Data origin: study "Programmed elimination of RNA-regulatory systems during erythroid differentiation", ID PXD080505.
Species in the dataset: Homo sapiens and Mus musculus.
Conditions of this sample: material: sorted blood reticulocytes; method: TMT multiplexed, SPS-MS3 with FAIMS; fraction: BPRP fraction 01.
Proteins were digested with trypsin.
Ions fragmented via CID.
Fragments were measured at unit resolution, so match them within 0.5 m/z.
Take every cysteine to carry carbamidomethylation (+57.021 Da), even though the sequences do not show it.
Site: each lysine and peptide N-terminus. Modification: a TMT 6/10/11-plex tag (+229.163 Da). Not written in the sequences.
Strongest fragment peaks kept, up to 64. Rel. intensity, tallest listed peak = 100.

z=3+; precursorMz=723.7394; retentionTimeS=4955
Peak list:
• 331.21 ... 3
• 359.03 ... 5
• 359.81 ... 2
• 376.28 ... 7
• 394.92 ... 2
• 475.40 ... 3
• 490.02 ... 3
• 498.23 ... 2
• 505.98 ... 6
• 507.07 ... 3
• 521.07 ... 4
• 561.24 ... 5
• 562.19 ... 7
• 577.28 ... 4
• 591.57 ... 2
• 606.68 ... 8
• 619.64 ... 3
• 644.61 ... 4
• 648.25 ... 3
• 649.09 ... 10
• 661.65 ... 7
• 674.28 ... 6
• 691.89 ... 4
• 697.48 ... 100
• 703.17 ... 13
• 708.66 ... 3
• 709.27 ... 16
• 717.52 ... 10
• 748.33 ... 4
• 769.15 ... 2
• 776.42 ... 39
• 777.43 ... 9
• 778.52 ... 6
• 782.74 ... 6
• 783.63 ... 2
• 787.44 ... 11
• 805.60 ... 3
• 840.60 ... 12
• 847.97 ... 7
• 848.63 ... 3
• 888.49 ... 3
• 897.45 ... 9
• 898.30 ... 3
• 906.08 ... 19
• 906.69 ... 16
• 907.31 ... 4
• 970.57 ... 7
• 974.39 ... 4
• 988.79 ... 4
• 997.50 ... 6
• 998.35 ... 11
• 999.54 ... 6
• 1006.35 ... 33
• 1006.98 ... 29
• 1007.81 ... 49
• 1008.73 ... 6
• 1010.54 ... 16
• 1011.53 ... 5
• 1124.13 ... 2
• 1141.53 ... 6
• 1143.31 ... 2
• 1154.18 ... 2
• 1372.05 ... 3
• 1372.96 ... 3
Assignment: EMALLATSLPDGIMVK with a sodium ion in place of a proton (+21.982 Da); the site is not settled, 0.90
Taxon: Mus musculus
Measured neutral mass: 2168.196 Da
Matched peaks:
m/z 331.21: a1
m/z 376.28: y1
m/z 475.40: y2
m/z 561.24: b3
m/z 674.28: b4
m/z 691.89: y11++
m/z 697.48: b11++
m/z 748.33: y12++
m/z 776.42: y5
m/z 777.43: y5 13C
m/z 787.44: b5
m/z 840.60: y14++
m/z 847.97: b14++
m/z 888.49: b15-H2O++
m/z 906.08: y15++
m/z 1010.54: y7
m/z 1011.53: y7 13C